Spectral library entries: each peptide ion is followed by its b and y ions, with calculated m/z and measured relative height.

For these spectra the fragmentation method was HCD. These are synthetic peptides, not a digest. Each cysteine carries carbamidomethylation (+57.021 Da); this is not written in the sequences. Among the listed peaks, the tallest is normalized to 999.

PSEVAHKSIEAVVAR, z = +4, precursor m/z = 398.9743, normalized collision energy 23
<peaks>
	173.116   90 "y3++"
	175.119   80 "y1+"
	185.092   30 "b2+"
	222.650   70 "y4++"
	246.156   310 "y2+"
	311.153   10 "b6++"
	314.135   30 "b3+"
	345.224   999 "y3+"
	360.189   40 "b10+++"
	375.201   20 "b7++"
	383.868   160 "b11+++"
	413.203   30 "b4+"
	416.891   50 "b12+++"
	418.717   20 "b8++"
	444.293   220 "y4+"
	475.259   40 "b9++"
	484.240   20 "b5+"
	499.279   40 "y14+++"
	515.330   170 "y5+"
	539.780   120 "b10++"
	555.325   20 "y10++"
	575.299   609 "b11++"
	621.299   40 "b6+"
	624.833   110 "b12++"
	644.373   20 "y6+"
	749.394   10 "b7+"
</peaks>

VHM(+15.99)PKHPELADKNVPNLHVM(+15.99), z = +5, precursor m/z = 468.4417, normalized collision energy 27
<peaks>
	166.053   173 "y1+"
	237.135   442 "b2+"
	265.122   192 "y2+"
	315.157   96 "y5++"
	324.829   288 "b8+++"
	363.684   634 "y6++"
	373.692   577 "b6++"
	384.170   154 "b3+"
	402.181   173 "y3+"
	456.243   173 "y12+++"
	486.740   442 "b8++"
	499.257   115 "y13+++"
	505.258   288 "b13+++"
	515.265   327 "y4+"
	531.608   327 "y14+++"
	534.287   115 "y9++"
	538.280   307 "b14+++"
	543.282   211 "b9++"
	591.800   115 "y10++"
	609.318   96 "b5+"
	627.319   269 "y11++"
	629.308   346 "y5+"
	636.314   269 "b11++"
	646.340   135 "b17+++"
	652.344   96 "y17+++"
	683.861   192 "y12++"
	700.361   327 "b12++"
	701.356   154 "y18+++"
	726.360   999 "y6+"
</peaks>

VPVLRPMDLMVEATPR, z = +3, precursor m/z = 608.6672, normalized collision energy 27
<peaks>
	175.119   10 "y1+"
	197.128   190 "b2+"
	272.172   90 "y2+"
	287.153   10 "y5++"
	296.197   40 "b3+"
	336.687   160 "y6++"
	373.219   130 "y3+"
	402.208   50 "y7++"
	444.257   500 "y4+"
	454.755   120 "b8++"
	511.297   210 "b9++"
	565.382   20 "b5+"
	573.299   999 "y5+"
	576.817   270 "b10++"
	626.351   60 "b11++"
	630.310   20 "y11++"
	672.367   669 "y6+"
	690.873   40 "b12++"
	708.360   70 "y12++"
	726.391   20 "b13++"
	764.902   360 "y13++"
	793.475   10 "b7+"
	803.408   160 "y7+"
	814.437   719 "y14++"
	862.963   659 "y15++"
	908.502   80 "b8+"
	916.492   40 "y8+"
	1021.586   220 "b9+"
	1152.627   210 "b10+"
	1251.695   20 "b11+"
</peaks>

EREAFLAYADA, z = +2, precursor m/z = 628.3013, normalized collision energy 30
<peaks>
	205.082   370 "y2+"
	276.119   110 "y3+"
	373.695   40 "b6++"
	409.214   140 "b7++"
	439.182   60 "y4+"
	486.231   30 "b4+"
	490.745   40 "b8++"
	633.299   100 "b5+"
	746.383   280 "b6+"
	817.420   999 "b7+"
	980.484   380 "b8+"
	1051.521   210 "b9+"
	1166.548   30 "b10+"
</peaks>

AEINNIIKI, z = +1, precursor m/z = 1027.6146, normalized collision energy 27
<peaks>
	201.087   70 "b2+"
	260.197   70 "y2+"
	314.171   90 "b3+"
	373.281   100 "y3+"
	428.214   120 "b4+"
	486.365   50 "y4+"
	542.257   519 "b5+"
	600.408   80 "y5+"
	655.341   999 "b6+"
	714.451   80 "y6+"
	768.425   240 "b7+"
	827.535   110 "y7+"
	896.520   80 "b8+"
</peaks>